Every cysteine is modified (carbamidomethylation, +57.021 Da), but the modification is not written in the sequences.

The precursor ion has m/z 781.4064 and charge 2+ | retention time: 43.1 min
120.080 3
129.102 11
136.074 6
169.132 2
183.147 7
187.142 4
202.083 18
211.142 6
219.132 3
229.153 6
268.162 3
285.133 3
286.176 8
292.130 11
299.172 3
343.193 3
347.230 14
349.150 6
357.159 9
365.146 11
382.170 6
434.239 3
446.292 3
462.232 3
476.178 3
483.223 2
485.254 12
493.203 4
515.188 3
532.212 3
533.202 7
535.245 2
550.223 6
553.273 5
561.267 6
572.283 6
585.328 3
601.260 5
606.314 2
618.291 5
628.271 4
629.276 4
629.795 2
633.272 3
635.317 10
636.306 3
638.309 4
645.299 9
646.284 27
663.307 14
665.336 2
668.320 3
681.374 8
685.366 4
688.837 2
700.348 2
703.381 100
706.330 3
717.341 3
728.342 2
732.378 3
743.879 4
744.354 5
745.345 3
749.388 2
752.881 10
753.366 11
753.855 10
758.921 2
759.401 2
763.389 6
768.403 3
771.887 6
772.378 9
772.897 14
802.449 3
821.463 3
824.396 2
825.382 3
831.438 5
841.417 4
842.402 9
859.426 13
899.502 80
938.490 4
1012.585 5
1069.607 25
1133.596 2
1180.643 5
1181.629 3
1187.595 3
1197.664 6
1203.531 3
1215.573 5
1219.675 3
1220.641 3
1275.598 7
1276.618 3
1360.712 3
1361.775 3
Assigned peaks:
ion	m/z
immonium Y	136.074
int(LP-CO)	183.147
b2	202.083
int(LP)	211.142
y2	219.132
int(YQ)	292.130
int(QGL)	299.172
y3	347.230
int(YQG)	349.150
int(VPC)	357.159
b3	365.146
y4	446.292
int(YQGL)	462.232
b4-NH3	476.178
int(PCVK)	485.254
b4	493.203
b5-H2O	532.212
b5-NH3	533.202
b5	550.223
int(PCVKS)	572.283
a6	635.317
b6-H2O	645.299
b6-NH3	646.284
b6	663.307
int(PVPCVK)	681.374
y6-H2O	685.366
y6	703.381
precursor-NH3++	772.897
y7	802.449
a8	831.438
b8-H2O	841.417
b8-NH3	842.402
b8	859.426
y8	899.502
y9	1012.585
y10	1069.607
y11-NH3	1180.643
y11	1197.664
b11	1215.573
y12	1360.712
Call: SNYQGLPVPCVKSI - high
Modified residues: only the fixed ones
Elemental formula: C69H112N18O21S
Calculated monoisotopic mass: 1560.7970 Da
Explained intensity: 67%
Bond coverage: 10 of 13
Observed mass: 1560.798 Da

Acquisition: Sample conditions: run type: standard. Precursors were fragmented using HCD. The peptides are synthetic standards.